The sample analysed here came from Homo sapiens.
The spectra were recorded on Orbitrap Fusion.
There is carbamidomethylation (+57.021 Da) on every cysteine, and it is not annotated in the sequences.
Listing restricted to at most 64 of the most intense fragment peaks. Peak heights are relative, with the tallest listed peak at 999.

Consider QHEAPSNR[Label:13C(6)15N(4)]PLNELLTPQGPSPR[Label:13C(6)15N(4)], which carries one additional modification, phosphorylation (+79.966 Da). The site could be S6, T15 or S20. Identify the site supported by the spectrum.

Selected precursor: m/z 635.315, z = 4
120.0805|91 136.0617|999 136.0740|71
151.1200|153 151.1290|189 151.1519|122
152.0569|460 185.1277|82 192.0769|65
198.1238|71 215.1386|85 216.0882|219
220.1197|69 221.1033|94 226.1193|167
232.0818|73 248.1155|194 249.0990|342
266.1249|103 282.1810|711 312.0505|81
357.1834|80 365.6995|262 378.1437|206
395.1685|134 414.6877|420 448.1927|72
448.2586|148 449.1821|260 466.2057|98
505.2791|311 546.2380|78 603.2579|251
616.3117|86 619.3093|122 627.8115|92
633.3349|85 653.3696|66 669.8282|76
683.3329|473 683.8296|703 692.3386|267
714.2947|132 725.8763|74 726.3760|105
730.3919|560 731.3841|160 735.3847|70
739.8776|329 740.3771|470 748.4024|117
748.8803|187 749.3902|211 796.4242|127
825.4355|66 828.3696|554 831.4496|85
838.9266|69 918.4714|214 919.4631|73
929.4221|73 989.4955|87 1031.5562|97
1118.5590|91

The residue carrying it is S20: QHEAPSNR[Label:13C(6)15N(4)]PLNELLTPQGPS[Phospho]PR[Label:13C(6)15N(4)]. Compatible with y7²⁺ at 414.6877, y5 at 603.2579 and y7 at 828.3696: S20. Not compatible: T15. Fits S20, not S6: y7²⁺ at 414.6877, b12²⁺ at 692.3386 and y7 at 828.3696.

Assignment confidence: 0.99
Annotated peaks:
185.13 y1
282.18 y2
449.18 y3
546.24 y4
603.26 y5
828.37 y7
414.69 y7²⁺
929.42 y8
266.12 b2
395.17 b3
466.21 b4
627.81 b11²⁺
692.34 b12²⁺
748.88 b13²⁺
216.09 y3-H2O²⁺
448.26 y4-H3PO4
505.28 y5-H3PO4
633.33 y6-H3PO4
714.29 y6-NH3
730.39 y7-H3PO4
365.70 y7-H3PO4²⁺
831.45 y8-H3PO4
248.12 b2-H2O
249.10 b2-NH3
378.14 b3-NH3
448.19 b4-H2O
619.31 b11-NH3²⁺
683.33 b12-H2O²⁺
683.83 b12-NH3²⁺
739.88 b13-H2O²⁺
740.38 b13-NH3²⁺
796.42 b14-H2O²⁺
198.12 PQ-CO internal
215.14 LT internal
226.12 PQ internal
357.18 LNE internal
731.38 y7-H3PO4+i
749.39 b13²⁺+i